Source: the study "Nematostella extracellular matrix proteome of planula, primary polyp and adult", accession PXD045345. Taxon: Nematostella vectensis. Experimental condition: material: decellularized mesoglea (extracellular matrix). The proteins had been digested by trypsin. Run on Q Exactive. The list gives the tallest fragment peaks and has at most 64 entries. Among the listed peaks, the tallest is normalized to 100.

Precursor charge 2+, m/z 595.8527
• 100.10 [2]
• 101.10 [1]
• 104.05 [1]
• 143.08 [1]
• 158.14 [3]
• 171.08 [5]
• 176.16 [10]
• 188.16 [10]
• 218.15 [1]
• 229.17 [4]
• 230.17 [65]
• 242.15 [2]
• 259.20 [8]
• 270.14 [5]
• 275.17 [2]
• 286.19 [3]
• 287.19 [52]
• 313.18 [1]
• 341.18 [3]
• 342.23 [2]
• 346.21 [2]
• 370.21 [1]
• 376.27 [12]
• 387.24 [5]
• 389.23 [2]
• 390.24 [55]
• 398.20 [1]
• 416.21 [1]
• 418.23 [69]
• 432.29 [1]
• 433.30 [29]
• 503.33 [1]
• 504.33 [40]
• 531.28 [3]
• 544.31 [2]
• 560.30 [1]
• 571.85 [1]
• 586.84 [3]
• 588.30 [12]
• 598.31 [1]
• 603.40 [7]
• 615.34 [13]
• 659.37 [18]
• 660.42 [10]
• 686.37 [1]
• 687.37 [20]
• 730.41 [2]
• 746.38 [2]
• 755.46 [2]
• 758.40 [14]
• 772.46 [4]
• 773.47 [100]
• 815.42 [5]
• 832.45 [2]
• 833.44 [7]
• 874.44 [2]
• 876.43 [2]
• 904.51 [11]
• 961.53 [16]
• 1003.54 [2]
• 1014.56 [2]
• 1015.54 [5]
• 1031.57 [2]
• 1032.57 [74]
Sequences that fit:
1. (tmt)-GMP(ox)GVAGK(tmt) (high)
Mods: a TMT 6/10/11-plex tag on the N-terminus, oxidation on P3 and a TMT 6/10/11-plex tag on K8
Formula: C46[13C]8H93N11[15N]2O14S
Monoisotopic mass: 1189.6895 Da
Intensity explained: 74%
Bond coverage: 7 of 7
Protein: Uncharacterized protein (NEMVEDRAFT_v1g204742, A7S046)
Taxon: Nematostella vectensis
Fragment matches:
104.05 → immonium M
143.08 → int. P(ox)G-CO
171.08 → int. P(ox)G
230.17 → cleaved tag
259.20 → a(1)+
270.14 → int. P(ox)GV
287.19 → b(1)+
341.18 → int. P(ox)GVA
376.27 → y(1)+
387.24 → y(6)++
390.24 → a(2)+
398.20 → int. P(ox)GVAG
418.23 → b(2)+
433.30 → y(2)+
504.33 → y(3)+
531.28 → b(3)+
560.30 → a(4)+
586.84 → p-H2O++
588.30 → b(4)+
603.40 → y(4)+
659.37 → a(5)+
660.42 → y(5)+
687.37 → b(5)+
730.41 → a(6)+
758.40 → b(6)+
773.47 → y(6)+
815.42 → b(7)+
904.51 → y(7)+